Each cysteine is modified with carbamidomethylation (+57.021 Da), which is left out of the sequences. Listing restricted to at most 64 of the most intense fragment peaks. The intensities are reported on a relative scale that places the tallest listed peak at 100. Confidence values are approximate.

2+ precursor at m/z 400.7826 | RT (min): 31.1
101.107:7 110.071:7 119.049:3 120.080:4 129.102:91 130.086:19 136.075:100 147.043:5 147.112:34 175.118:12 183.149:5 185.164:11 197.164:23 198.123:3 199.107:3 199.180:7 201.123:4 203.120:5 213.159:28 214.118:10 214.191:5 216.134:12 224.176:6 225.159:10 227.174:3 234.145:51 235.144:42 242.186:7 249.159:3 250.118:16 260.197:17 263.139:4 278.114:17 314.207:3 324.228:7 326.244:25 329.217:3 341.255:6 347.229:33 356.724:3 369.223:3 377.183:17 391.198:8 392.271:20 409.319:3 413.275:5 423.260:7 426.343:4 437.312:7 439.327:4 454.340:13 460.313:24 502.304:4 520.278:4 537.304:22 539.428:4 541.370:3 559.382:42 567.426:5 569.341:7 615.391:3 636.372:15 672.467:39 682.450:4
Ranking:
  KLVIISK [99%]
Formula: C38H73N9O9
Calculated mass: 799.5531 Da
Precursor error: -3.1 ppm
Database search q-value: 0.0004
Source protein: Sodium/iodide cotransporter (SLC5A5, Q92911)
Protein positions: 382-388
Observed mass: 799.551 Da
Annotation: 129.102 y1-H2O | 234.145 y2 | 559.382 y5 | 672.467 y6 | 147.112 y1 | 347.229 y3 | 326.244 internal-LVI | 460.313 y4 | 392.271 p-NH3^2 | 130.086 y1-NH3 | 454.340 b4 | 216.134 y2-H2O | 225.159 b2-NH3 | 437.312 b4-NH3 | 242.186 b2 | 324.228 b3-NH3 | 101.107 a1 | 341.255 b3 | 224.176 b2-H2O | 567.426 b5 | 413.275 internal-VIIS | 214.191 a2 | 539.428 a5 | 426.343 a4 | 439.327 internal-LVII | 329.217 y3-H2O | 314.207 internal-IIS | 541.370 y5-H2O

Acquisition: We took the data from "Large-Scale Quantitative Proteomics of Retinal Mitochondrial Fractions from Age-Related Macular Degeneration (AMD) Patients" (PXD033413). Source species: Homo sapiens. The sample: material: retinal pigment epithelium, organelle-enriched fraction; clinical group: early AMD (Minnesota Grading System stage 2). Protein digestion was performed with trypsin. MS used: Orbitrap Fusion Lumos.